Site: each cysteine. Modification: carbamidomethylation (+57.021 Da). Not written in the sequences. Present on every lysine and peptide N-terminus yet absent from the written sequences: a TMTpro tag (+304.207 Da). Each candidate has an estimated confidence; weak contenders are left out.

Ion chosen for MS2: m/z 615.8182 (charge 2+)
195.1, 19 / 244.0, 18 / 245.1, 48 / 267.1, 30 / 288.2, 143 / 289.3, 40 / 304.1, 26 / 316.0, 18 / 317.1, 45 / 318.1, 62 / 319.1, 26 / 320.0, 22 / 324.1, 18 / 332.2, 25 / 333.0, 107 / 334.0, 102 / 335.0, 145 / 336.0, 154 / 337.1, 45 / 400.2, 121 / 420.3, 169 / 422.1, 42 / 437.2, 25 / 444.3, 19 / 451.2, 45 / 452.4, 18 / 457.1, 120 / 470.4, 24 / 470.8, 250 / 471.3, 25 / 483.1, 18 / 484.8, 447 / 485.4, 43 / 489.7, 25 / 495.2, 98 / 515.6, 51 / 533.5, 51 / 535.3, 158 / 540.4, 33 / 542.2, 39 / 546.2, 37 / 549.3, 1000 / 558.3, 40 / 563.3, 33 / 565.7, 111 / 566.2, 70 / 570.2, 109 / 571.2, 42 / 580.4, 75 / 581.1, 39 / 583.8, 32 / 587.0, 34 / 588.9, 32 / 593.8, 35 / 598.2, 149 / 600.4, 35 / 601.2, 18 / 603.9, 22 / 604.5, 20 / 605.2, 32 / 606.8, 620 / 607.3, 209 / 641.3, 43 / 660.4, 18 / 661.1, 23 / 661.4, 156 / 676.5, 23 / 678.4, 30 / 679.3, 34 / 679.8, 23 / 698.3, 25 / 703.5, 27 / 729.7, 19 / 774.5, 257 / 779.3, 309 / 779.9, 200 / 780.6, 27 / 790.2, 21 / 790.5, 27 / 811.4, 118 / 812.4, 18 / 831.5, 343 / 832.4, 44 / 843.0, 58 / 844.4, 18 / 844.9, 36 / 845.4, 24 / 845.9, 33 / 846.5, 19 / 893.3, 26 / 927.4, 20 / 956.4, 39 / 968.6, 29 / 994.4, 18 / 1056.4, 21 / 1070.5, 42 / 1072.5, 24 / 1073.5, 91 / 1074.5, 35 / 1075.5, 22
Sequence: DLQLGHED, almost certain, 99%
PTMs: only the fixed ones
Chemical formula: C46[13C]7H84N12[15N]2O19
Calculated mass: 1229.6213 Da
Explained intensity: 46%
Neutral mass: 1229.622 Da
Order not shown by the fragments: none
Identified fragments: b7(2+) = 549.3, prec-H2O(2+) = 606.8, b6(2+) = 484.8, b5 = 831.5, b4 = 774.5, b1 = 420.3, b3 = 661.4, y3 = 400.2, y4 = 457.1, y7 = 811.4, y5 = 570.2, b2 = 533.5, y2-H2O = 245.1, b5+i = 832.4, y5+i = 571.2, b6 = 968.6, y6 = 698.3, y7+i = 812.4

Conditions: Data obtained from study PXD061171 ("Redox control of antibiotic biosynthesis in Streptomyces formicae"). Sampled organism(s): Streptomyces formicae. The sample: material: whole-cell biomass; medium: SFM agar; time: 5 days growth. Proteins were cut into peptides with trypsin. The spectra come from Orbitrap Eclipse, and fragmentation was by CID. Fragment tolerance: 0.5 m/z.